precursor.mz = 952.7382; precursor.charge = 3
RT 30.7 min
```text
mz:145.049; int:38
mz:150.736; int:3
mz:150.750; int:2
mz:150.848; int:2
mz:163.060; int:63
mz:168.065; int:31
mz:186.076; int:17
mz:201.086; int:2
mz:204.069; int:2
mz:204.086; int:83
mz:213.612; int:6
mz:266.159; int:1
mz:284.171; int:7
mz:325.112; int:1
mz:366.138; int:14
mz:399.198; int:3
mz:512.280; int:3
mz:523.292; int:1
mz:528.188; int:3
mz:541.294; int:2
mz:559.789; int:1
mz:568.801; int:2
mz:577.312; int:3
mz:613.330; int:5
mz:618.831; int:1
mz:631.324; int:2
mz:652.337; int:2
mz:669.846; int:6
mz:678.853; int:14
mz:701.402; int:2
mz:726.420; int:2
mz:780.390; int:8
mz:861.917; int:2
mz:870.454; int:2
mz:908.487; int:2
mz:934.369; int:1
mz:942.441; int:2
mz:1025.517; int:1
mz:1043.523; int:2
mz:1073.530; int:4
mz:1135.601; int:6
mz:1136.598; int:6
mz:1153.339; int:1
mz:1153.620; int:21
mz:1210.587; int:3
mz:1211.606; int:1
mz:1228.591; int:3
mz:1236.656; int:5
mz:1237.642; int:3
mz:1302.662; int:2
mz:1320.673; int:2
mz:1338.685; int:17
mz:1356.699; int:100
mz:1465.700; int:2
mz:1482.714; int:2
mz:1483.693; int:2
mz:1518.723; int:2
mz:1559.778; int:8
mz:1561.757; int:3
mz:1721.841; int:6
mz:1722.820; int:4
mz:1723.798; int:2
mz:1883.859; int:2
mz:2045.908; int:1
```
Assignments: 284.171 y2 +HK, 399.198 y3 +D, 512.280 y4 +L, 613.330 y5 +T, 726.420 y6 +I, 201.086 b2 +EA, 541.294 b5 +INI, 870.454 b8 +TLD, 266.159 y2-H2O, 523.292 b5-H2O, 168.065 HexNAc-2H2O, 186.076 HexNAc-H2O, 204.086 HexNAc, 366.138 HexHexNAc, 528.188 Hex2HexNAc, 577.312 Y0²⁺, 678.853 Y1²⁺, 780.390 Y2²⁺, 942.441 Y4²⁺, 1153.620 Y0, 1356.699 Y1, 1559.778 Y2, 1721.841 Y3
Potential peptides: {"EAIN[+1702.5813]ITLDHK": "90%"}
Chemical formula: C114H190N16O67
Explained intensity: 61%
Bonds covered: 6 of 9
Protein match: Procollagen-lysine,2-oxoglutarate 5-dioxygenase 2 (PLOD2, O00469)
Residues: 206-215
Protein's organism: Homo sapiens
Measured neutral mass: 2855.193 Da
Residues whose order the peaks leave open: E1-A2, I3-N4, H9-K10

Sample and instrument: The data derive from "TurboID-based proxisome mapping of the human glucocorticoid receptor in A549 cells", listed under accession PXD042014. Sampled organism(s): Homo sapiens. Sample details: strain: A549; material: cells; extract: streptavidin pull-down of biotinylated proteins. Enzyme used for proteolysis: trypsin. Instrument and fragmentation method: Q Exactive HF, HCD.